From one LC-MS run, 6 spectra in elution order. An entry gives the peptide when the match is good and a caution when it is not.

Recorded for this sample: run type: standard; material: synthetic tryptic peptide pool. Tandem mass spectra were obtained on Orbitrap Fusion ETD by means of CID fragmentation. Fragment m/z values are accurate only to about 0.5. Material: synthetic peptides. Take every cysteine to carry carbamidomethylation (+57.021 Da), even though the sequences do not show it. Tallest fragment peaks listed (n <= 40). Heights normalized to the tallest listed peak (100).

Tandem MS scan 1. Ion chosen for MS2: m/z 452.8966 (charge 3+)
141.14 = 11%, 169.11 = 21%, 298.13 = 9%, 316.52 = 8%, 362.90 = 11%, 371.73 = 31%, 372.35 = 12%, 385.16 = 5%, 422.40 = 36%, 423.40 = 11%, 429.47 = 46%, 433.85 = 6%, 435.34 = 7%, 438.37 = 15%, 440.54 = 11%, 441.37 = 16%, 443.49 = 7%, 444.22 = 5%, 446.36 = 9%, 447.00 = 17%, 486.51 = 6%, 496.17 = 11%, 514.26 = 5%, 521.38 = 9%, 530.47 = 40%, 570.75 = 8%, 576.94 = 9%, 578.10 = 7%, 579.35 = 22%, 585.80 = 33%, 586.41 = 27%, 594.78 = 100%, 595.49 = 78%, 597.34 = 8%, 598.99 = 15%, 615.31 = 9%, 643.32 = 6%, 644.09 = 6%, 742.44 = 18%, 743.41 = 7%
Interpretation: (+26)-AAESETPGKSPEK (35%)
Measured neutral mass: 1355.668 Da
Labelled peaks: y7 = 742.44, y7(2+) = 371.73, y8(2+) = 422.40, y10(2+) = 530.47, y11(2+) = 594.78, b2 = 169.11, b3 = 298.13, b5 = 514.26, b6 = 615.31, y7-H2O(2+) = 362.90, y10-H2O(2+) = 521.38, b5-H2O = 496.17, a2 = 141.14, precursor-H2O(3+) = 447.00, y7 13C = 743.41

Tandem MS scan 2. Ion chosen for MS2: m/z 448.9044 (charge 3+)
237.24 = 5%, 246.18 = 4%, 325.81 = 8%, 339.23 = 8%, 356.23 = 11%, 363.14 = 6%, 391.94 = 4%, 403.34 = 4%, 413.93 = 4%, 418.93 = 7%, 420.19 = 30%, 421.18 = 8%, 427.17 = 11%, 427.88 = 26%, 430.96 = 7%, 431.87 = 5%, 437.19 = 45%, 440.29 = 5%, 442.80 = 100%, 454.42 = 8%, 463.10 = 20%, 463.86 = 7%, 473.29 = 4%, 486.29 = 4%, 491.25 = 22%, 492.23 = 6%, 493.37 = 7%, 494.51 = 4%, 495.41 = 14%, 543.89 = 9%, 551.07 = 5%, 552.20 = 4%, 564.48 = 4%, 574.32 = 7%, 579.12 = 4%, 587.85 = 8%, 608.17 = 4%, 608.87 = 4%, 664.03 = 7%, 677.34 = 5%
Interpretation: KLNPSQN(deam)AAGTSR (80%) / KLNPSQ(deam)NAAGTSR (15%)
Measured neutral mass: 1343.691 Da
Labelled peaks for the first candidate: y3 = 363.14, y4 = 420.19, y5 = 491.25, y7 = 677.34, y10(2+) = 495.41, y12(2+) = 608.87, b3 = 356.23, b8(2+) = 427.88, b9(2+) = 463.10, precursor-H2O(3+) = 442.80, y4 13C = 421.18, y5 13C = 492.23

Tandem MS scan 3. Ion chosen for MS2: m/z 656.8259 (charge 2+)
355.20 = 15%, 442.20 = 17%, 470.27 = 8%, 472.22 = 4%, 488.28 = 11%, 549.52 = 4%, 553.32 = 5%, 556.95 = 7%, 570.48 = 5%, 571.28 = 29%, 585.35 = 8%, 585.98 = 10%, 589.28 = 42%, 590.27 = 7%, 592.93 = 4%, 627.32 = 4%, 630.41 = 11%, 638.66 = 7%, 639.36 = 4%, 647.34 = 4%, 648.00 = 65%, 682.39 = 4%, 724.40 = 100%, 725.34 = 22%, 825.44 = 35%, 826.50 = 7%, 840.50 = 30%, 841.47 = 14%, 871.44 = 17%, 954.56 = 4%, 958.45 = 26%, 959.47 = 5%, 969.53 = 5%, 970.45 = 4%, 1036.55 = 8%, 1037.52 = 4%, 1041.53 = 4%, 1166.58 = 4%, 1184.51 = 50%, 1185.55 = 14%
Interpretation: unassigned
Measured neutral mass: 1311.637 Da

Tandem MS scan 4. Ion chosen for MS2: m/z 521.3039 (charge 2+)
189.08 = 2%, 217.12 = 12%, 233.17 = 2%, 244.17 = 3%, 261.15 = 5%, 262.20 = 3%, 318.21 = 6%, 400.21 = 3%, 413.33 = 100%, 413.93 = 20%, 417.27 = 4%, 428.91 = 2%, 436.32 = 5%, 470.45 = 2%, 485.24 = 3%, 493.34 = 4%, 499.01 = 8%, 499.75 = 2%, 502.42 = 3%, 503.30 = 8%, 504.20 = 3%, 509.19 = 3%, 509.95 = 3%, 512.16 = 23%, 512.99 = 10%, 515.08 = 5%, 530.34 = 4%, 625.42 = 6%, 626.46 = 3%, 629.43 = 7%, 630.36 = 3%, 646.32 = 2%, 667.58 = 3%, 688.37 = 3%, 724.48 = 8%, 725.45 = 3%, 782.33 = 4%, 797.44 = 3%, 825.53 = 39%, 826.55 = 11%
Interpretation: DTPVVLVGNK (99%)
Molecular formula: C46H80N12O15
Measured neutral mass: 1040.593 Da
Labelled peaks: y2 = 261.15, y3 = 318.21, y4 = 417.27, y5 = 530.34, y6 = 629.43, y8 = 825.53, b2 = 217.12, b6 = 625.42, b7 = 724.48, y2-NH3 = 244.17, y4-NH3 = 400.21, a2 = 189.08, b4 or y8(2+) = 413.33, b6 13C = 626.46, y6 13C = 630.36, b7 13C = 725.45, y8 13C = 826.55

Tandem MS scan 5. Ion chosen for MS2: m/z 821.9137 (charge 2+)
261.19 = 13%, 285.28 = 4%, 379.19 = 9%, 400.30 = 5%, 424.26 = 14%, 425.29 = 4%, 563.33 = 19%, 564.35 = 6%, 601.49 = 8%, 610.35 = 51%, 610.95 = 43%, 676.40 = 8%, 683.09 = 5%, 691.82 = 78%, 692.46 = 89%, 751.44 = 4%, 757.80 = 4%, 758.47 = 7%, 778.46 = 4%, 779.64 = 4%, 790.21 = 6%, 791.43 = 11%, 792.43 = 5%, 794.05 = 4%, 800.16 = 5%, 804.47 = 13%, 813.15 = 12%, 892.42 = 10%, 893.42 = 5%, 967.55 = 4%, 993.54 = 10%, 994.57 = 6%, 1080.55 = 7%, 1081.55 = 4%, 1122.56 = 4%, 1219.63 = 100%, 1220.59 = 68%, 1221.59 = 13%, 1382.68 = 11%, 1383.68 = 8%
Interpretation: unassigned
Measured neutral mass: 1641.813 Da

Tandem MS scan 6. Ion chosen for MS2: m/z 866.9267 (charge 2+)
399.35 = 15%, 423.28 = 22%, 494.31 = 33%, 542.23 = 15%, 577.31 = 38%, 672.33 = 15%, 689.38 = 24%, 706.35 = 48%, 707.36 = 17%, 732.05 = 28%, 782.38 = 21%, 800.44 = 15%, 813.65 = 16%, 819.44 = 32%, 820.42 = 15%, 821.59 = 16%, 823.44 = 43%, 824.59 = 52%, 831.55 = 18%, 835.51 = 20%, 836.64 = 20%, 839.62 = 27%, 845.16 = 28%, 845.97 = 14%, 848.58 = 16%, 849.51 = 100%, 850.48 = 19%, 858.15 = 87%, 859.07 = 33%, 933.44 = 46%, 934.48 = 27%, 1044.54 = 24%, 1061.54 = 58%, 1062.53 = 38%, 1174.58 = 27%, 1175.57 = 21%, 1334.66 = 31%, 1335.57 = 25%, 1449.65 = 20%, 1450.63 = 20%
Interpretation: (ac)-KLDCIQNLECEIR (85%)
Molecular formula: C71H121N21O25S2
Measured neutral mass: 1731.839 Da
Labelled peaks: y4 = 577.31, y5 = 706.35, y6 = 819.44, y7 = 933.44, y8 = 1061.54, y9 = 1174.58, y10 = 1334.66, y11 = 1449.65, b3 = 399.35, b5 = 672.33, b6 = 800.44, y5-NH3 = 689.38, y8-NH3 = 1044.54, b4-NH3 = 542.23, b6-H2O = 782.38, precursor-H2O(2+) = 858.15, y5 13C = 707.36, y6 13C = 820.42, y7 13C = 934.48, y8 13C = 1062.53, y9 13C = 1175.57, y10 13C = 1335.57, y11 13C = 1450.63